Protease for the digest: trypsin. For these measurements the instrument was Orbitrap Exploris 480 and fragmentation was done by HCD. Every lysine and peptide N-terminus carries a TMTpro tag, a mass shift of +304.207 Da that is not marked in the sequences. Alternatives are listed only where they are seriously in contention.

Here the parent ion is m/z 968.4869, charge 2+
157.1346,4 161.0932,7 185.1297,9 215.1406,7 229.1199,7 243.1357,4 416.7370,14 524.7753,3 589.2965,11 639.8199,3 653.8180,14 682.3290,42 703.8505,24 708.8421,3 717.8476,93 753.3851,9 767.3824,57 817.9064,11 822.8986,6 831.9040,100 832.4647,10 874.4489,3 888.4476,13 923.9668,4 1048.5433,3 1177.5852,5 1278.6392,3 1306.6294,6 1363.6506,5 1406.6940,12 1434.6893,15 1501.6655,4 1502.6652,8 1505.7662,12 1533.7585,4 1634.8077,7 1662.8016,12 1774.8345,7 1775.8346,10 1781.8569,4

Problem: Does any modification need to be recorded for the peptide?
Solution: No modifications to list.

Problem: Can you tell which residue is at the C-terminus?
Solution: Alanine [A].

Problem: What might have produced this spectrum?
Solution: ANRADSEEEGAVELAA
Match probability: 99%

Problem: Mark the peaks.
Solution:
157.1346: internal LA-CO
161.0932: y2
185.1297: internal LA
215.1406: internal EL-CO
229.1199: internal VE
243.1357: internal EL
589.2965: b8²⁺
653.8180: b9²⁺
682.3290: b10²⁺
708.8421: b11-H2O²⁺
717.8476: b11²⁺
767.3824: b12²⁺
822.8986: b13-H2O²⁺
831.9040: b13²⁺
832.4647: b5
923.9668: b15²⁺
1048.5433: b7
1177.5852: b8
1278.6392: a9
1306.6294: b9
1363.6506: b10
1406.6940: a11
1434.6893: b11
1505.7662: a12
1533.7585: b12
1634.8077: a13
1662.8016: b13

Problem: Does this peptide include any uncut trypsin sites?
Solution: Count: 1. Location: after R3.

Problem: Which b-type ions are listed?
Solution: b5, b7, b8, b9, b10, b11, b12, b13 and b15.

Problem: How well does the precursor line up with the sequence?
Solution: The calculated m/z comes out at 968.4826, for an error of +4.5 ppm.